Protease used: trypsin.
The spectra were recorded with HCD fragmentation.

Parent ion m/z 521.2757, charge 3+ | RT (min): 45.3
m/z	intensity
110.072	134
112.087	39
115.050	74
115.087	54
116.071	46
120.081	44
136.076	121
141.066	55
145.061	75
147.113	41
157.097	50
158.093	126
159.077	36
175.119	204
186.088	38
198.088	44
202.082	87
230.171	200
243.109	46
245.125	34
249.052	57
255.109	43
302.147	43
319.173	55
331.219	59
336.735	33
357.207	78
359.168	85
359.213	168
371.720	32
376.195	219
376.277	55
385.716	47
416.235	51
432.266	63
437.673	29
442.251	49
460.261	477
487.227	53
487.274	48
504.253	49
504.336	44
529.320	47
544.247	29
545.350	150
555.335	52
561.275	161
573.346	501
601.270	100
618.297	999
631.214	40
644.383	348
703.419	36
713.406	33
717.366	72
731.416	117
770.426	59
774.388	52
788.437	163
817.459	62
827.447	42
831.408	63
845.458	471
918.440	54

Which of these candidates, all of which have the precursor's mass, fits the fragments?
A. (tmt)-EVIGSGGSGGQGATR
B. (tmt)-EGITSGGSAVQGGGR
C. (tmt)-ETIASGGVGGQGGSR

C - (tmt)-ETIASGGVGGQGGSR.

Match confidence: near certain
Assigned peaks: [(618.297, "y7"), (573.346, "b3"), (460.261, "b2"), (845.458, "b7"), (644.383, "b4"), (376.195, "y4"), (175.119, "y1"), (230.171, "intact tag"), (359.213, "b1"), (788.437, "b6"), (561.275, "y6"), (545.350, "a3"), (158.093, "y1-NH3"), (731.416, "b5"), (601.270, "y7-NH3"), (202.082, "internal-SGG"), (359.168, "y4-NH3"), (145.061, "internal-SG"), (115.050, "internal-GG"), (717.366, "y8"), (432.266, "a2"), (831.408, "y10"), (817.459, "a7"), (331.219, "a1"), (770.426, "b6-H2O"), (319.173, "y3"), (141.066, "internal-AS-H2O"), (918.440, "y11"), (487.227, "y5-NH3"), (774.388, "y9"), (555.335, "b3-H2O"), (157.097, "internal-GV"), (504.253, "y5"), (442.251, "b2-H2O"), (243.109, "internal-GGQ"), (302.147, "y3-NH3"), (827.447, "b7-H2O"), (112.087, "imm. R-NH3"), (186.088, "internal-GQ"), (159.077, "internal-AS"), (703.419, "a5"), (245.125, "y2-NH3"), (713.406, "b5-H2O"), (544.247, "y6-NH3")]